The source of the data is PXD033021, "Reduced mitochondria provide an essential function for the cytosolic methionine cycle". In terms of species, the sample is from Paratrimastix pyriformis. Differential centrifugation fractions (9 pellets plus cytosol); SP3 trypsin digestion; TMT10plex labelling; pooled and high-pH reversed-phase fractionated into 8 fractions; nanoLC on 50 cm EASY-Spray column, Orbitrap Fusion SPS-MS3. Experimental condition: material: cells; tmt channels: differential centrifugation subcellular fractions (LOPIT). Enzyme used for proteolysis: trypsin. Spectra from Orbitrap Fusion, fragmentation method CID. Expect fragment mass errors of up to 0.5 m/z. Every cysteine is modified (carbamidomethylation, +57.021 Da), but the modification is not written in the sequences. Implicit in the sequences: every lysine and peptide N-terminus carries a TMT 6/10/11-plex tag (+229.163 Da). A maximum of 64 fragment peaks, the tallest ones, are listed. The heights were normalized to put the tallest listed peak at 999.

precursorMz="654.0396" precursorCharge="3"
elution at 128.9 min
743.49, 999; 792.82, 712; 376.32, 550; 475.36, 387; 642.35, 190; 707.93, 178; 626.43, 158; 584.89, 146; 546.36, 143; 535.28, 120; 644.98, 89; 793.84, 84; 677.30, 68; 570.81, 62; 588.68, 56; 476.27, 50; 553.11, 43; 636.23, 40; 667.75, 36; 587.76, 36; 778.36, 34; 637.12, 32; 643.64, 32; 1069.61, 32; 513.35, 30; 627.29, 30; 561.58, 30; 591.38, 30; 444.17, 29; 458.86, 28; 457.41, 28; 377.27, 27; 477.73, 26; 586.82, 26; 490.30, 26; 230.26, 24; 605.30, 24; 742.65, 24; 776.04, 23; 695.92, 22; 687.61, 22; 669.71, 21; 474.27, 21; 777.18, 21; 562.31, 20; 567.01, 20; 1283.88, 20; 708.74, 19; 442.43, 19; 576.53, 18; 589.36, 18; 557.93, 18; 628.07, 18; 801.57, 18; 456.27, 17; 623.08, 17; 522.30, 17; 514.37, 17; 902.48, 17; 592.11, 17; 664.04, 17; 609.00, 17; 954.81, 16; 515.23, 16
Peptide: AIVLPCADVDMAVK
How sure: very high
Runners-up: none
Calculated monoisotopic mass: 1959.0939 Da
Explained intensity: 76%
Bond coverage: 9 of 13
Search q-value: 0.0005
Neutral mass: 1959.097 Da
Specificity: one end was not made by the enzyme
Order not shown by the fragments: A1-V3, P5-A7
Fragment ions:
743.49, 999 <b12(2+)>; 792.82, 712 <b13(2+)>; 376.32, 550 <y1>; 475.36, 387 <y2>; 642.35, 190 <b10(2+)>; 707.93, 178 <b11(2+)>; 626.43, 158 <b4>; 584.89, 146 <b9(2+)>; 546.36, 143 <y3>; 535.28, 120 <b8(2+)>; 644.98, 89 <unassigned>; 793.84, 84 <unassigned>; 677.30, 68 <y4>; 570.81, 62 <unassigned>; 588.68, 56 <unassigned>; 476.27, 50 <y2 isotope>; 553.11, 43 <unassigned>; 636.23, 40 <unassigned>; 667.75, 36 <y10(2+)>; 587.76, 36 <unassigned>; 778.36, 34 <unassigned>; 637.12, 32 <unassigned>; 643.64, 32 <unassigned>; 1069.61, 32 <b8>; 513.35, 30 <b3>; 627.29, 30 <b4 isotope>; 561.58, 30 <unassigned>; 591.38, 30 <unassigned>; 444.17, 29 <unassigned>; 458.86, 28 <unassigned>; 457.41, 28 <y2-18>; 377.27, 27 <y1 isotope>; 477.73, 26 <b7(2+)>; 586.82, 26 <unassigned>; 490.30, 26 <unassigned>; 230.26, 24 <unassigned>; 605.30, 24 <unassigned>; 742.65, 24 <unassigned>; 776.04, 23 <unassigned>; 695.92, 22 <unassigned>; 687.61, 22 <unassigned>; 669.71, 21 <unassigned>; 474.27, 21 <unassigned>; 777.18, 21 <unassigned>; 562.31, 20 <unassigned>; 567.01, 20 <unassigned>; 1283.88, 20 <unassigned>; 708.74, 19 <unassigned>; 442.43, 19 <unassigned>; 576.53, 18 <unassigned>; 589.36, 18 <unassigned>; 557.93, 18 <unassigned>; 628.07, 18 <unassigned>; 801.57, 18 <unassigned>; 456.27, 17 <unassigned>; 623.08, 17 <unassigned>; 522.30, 17 <unassigned>; 514.37, 17 <unassigned>; 902.48, 17 <unassigned>; 592.11, 17 <unassigned>; 664.04, 17 <unassigned>; 609.00, 17 <unassigned>; 954.81, 16 <unassigned>; 515.23, 16 <unassigned>